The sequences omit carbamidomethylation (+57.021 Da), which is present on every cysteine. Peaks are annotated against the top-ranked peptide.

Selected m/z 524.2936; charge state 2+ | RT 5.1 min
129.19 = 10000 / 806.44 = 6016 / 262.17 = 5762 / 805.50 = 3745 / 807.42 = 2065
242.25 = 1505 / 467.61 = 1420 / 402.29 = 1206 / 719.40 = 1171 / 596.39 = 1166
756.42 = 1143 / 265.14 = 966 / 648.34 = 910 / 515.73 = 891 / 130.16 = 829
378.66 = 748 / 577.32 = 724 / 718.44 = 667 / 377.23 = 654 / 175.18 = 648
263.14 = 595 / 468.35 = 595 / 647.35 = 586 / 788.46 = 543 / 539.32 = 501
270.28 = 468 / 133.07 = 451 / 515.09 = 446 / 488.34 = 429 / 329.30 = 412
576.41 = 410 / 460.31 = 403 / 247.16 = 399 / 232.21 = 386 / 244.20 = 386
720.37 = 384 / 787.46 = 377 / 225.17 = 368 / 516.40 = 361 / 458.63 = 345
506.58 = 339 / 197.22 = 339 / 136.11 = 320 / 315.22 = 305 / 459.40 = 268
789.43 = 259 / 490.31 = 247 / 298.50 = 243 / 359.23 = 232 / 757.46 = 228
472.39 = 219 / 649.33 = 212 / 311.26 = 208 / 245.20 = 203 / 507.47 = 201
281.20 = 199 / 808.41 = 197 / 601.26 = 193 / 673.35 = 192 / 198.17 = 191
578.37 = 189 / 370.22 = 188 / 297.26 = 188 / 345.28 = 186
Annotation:
m/z 175.18: y1
m/z 377.23: y3
m/z 577.32: y5
m/z 806.44: y7
m/z 460.31: y8^2
m/z 242.25: b2
m/z 359.23: y3-18
m/z 488.34: y4-18
m/z 788.46: y7-18
m/z 225.17: b2-17
m/z 315.22: a3
m/z 578.37: y5 iso1
m/z 807.42: y7 iso1
Interpretation: KLTQAETTR (prob. 99%)
Modified residues: none; Formula: C43H78N14O16; Calculated monoisotopic mass: 1046.5720 Da; Error: +0.6 ppm; Cleavages seen: 5 of 8; Taxon: Escherichia coli; Measured neutral mass: 1046.573 Da; Order taken from the database: T3-Q4, A5-E6

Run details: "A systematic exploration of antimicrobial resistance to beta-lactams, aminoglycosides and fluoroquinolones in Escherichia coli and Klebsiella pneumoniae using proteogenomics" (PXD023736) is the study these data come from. The sample material stems from Escherichia coli. The sample: material: cell pellet; medium: Mueller-Hinton II broth; time: overnight culture. The digesting enzyme was trypsin. Spectra were acquired by HCD fragmentation; the instrument was Orbitrap Fusion Lumos. Fragments were measured at unit resolution, so match them within 0.5 m/z.